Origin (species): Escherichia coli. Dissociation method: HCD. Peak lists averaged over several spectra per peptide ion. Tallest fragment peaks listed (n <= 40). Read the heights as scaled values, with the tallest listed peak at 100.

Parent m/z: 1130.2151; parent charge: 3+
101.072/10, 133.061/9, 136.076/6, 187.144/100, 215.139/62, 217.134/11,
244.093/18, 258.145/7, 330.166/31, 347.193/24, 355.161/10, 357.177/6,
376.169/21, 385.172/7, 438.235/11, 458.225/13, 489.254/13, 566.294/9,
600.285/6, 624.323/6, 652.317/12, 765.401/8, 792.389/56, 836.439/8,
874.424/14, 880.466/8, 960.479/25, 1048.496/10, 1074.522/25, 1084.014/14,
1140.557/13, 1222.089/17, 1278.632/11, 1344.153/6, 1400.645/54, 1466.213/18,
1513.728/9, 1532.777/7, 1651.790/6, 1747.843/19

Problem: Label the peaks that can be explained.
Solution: 101.07 -> imm(Q), 136.08 -> imm(Y), 187.14 -> a2, 215.14 -> b2, 244.09 -> int(DQ), 258.15 -> y2-NH3, 330.17 -> b3, 355.16 -> int(PEQ), 357.18 -> int(LDQ), 376.17 -> int(PFM), 438.24 -> y3, 458.23 -> b4, 489.25 -> int(PFML), 566.29 -> y4, 652.32 -> int(PFMLY), 765.40 -> int(PFMLYL), 792.39 -> y6, 874.42 -> y15++, 960.48 -> y8, 1048.50 -> y18++, 1074.52 -> y9, 1084.01 -> y19++, 1140.56 -> y20++, 1222.09 -> y21++, 1278.63 -> y22++, 1344.15 -> y23++, 1400.65 -> y12, 1466.21 -> y25++, 1513.73 -> y13, 1747.84 -> y15

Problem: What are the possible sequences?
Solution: TLDQPFMLYLAYNAPHLPNDNPAPEQYQK [0.99]

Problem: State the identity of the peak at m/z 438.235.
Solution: Assignment for m/z 438.235: y3, i.e. the last 3 residues (YQK), charge 1+.

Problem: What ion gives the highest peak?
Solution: The ion a2 gives the peak at m/z 187.144; it corresponds to the first 2 residues (TL), charge 1+, minus CO.

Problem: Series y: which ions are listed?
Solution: y3, y4, y6, y8, y9, y12, y13, y15, y18, y19, y20, y21, y22, y23 and y25.

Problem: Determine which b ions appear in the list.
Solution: b2, b3 and b4.